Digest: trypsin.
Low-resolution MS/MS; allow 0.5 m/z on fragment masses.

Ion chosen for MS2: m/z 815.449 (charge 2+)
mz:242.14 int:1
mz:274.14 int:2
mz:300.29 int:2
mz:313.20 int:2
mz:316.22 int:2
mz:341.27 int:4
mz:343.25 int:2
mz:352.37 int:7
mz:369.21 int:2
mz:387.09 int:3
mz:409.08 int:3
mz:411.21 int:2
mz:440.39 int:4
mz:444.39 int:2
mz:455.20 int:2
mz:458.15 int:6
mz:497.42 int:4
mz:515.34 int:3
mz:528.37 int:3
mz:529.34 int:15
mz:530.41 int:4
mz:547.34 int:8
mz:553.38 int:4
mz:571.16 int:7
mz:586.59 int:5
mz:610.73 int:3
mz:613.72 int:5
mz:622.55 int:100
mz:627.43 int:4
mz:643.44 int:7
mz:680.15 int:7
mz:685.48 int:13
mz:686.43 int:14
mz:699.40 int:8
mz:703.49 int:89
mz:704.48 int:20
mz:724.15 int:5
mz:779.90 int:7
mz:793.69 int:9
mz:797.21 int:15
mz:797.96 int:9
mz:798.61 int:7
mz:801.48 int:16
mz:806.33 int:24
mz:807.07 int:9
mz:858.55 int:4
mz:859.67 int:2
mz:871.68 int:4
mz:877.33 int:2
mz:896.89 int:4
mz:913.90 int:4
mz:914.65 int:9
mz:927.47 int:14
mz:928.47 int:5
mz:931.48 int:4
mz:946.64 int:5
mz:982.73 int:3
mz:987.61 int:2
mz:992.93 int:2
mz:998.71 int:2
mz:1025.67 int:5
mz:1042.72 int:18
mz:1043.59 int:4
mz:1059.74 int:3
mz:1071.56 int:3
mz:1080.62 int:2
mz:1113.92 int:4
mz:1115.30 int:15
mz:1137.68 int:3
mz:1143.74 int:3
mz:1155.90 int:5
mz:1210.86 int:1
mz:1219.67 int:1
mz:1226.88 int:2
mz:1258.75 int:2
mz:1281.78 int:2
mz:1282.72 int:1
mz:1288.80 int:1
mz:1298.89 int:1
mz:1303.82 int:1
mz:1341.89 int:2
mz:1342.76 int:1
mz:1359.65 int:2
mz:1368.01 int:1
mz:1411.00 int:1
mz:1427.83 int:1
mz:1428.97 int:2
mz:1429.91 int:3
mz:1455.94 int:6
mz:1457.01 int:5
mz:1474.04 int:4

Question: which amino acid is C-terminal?
Arginine, i.e. R.

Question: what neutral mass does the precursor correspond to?
First m/z − 1.00728, then × 2: 1628.883 Da.

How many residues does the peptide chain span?
Peptide length = 15 residues.

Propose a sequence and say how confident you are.
AISDALQIDSATIRR
Conf.: 99%

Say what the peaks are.
703.49: y6; 931.48: y8 +ID; 1059.74: y9 +Q; 622.55: y11^2 +AL; 779.90: y14^2 +ISD; 387.09: b4; 458.15: b5 +A; 571.16: b6 +L; 699.40: b7 +Q; 927.47: b9 +ID; 1455.94: b14; 313.20: y2-H2O; 528.37: y4-NH3; 685.48: y6-H2O; 686.43: y6-NH3; 801.48: y7-NH3; 369.21: b4-H2O; 440.39: b5-H2O; 553.38: b6-H2O; 806.33: parent-H2O^2; 704.48: y6 isotope; 928.47: b9 isotope; 1457.01: b14 isotope

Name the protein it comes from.
Redox-sensing transcriptional repressor Rex (rex, A6QIP3), residues 37 to 51.

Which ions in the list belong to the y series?
y6, y8, y9, y11 and y14.